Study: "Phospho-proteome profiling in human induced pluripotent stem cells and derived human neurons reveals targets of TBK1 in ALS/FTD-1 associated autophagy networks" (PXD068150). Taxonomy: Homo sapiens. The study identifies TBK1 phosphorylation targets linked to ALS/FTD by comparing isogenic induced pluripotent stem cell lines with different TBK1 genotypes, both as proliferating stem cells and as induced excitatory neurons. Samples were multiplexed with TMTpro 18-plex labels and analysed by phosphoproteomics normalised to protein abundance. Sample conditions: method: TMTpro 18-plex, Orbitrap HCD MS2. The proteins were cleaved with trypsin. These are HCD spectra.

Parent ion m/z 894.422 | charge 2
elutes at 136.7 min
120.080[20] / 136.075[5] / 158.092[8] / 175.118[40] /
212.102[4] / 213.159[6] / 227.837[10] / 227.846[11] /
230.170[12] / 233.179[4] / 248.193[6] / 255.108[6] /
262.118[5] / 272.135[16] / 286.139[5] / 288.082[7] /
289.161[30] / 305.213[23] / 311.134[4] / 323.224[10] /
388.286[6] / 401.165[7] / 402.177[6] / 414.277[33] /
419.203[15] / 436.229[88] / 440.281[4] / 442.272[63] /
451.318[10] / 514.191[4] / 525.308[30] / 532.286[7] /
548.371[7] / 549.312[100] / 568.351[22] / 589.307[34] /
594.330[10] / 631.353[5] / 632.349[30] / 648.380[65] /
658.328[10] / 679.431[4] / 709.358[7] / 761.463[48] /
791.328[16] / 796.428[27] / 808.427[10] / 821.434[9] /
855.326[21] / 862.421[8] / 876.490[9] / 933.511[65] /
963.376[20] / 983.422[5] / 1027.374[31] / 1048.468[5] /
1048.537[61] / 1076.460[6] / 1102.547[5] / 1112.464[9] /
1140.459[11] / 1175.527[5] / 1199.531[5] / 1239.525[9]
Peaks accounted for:
175.118 y1
289.161 y2
436.229 y3
549.312 y4
648.380 y5
761.463 y6
876.490 y7
933.511 y8
1048.537 y9
1199.531 y10
442.272 b1
589.307 b2
855.326 b4
1027.374 b6
514.191 b6++
1140.459 b7
1239.525 b8
158.092 y1-NH3
272.135 y2-NH3
419.203 y3-NH3
532.286 y4-NH3
631.353 y5-NH3
525.308 b2-CH4SO
791.328 b4-CH4SO
963.376 b6-CH4SO
1076.460 b7-CH4SO
1175.527 b8-CH4SO
414.277 a1
1112.464 a7
862.421 precursor-CH4SO++
213.159 internal IV
262.118 internal FN
286.139 internal GDI
288.082 internal DGD
401.165 internal DGDI
120.080 immonium F
305.213 tag ion
Candidate: [TMTpro]-HM[Oxidation]C[Trioxidation]DGDIVIFNR
Match probability: 90%
Elemental formula: C68[13C]7H119N19[15N]2O25S2
Calculated monoisotopic mass: 1786.8303 Da
Matched intensity: 79%
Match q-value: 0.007
Measured neutral mass: 1786.829 Da
Residues whose order the peaks leave open: none